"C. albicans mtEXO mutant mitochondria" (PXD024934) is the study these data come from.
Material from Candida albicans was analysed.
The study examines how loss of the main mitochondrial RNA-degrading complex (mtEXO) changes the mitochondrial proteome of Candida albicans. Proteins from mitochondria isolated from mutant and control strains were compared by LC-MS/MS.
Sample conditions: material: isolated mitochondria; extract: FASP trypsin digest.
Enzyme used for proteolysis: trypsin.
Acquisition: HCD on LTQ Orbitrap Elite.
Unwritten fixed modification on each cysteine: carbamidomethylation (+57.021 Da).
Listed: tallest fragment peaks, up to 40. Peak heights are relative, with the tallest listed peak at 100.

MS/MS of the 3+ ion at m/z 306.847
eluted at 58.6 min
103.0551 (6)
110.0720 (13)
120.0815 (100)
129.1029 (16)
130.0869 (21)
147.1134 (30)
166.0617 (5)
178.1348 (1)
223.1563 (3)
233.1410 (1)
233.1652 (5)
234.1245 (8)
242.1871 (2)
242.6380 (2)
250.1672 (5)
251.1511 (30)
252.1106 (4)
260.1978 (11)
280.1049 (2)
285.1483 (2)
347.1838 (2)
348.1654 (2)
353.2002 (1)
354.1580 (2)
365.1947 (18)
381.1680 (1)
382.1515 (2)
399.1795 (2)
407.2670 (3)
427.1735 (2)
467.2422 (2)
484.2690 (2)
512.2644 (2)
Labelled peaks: [(147.1134, "y1"), (260.1978, "y2"), (407.2670, "y3"), (251.1511, "b2"), (365.1947, "b3"), (512.2644, "b4"), (129.1029, "y1-H2O"), (130.0869, "y1-NH3"), (242.1871, "y2-H2O"), (233.1410, "b2-H2O"), (347.1838, "b3-H2O"), (348.1654, "b3-NH3"), (223.1563, "a2"), (484.2690, "a4"), (252.1106, "int. HN"), (399.1795, "int. HNF"), (110.0720, "imm. H"), (120.0815, "imm. F")]
Possible identities: {"LHNFFIK": "99%"}
PTMs: none; Formula: C46H67N11O9; Calculated mass: 917.5123 Da; Matched intensity: 85%; Cleavages seen: 5 of 6; Organism: Candida albicans; Residues whose order the peaks leave open: L1-H2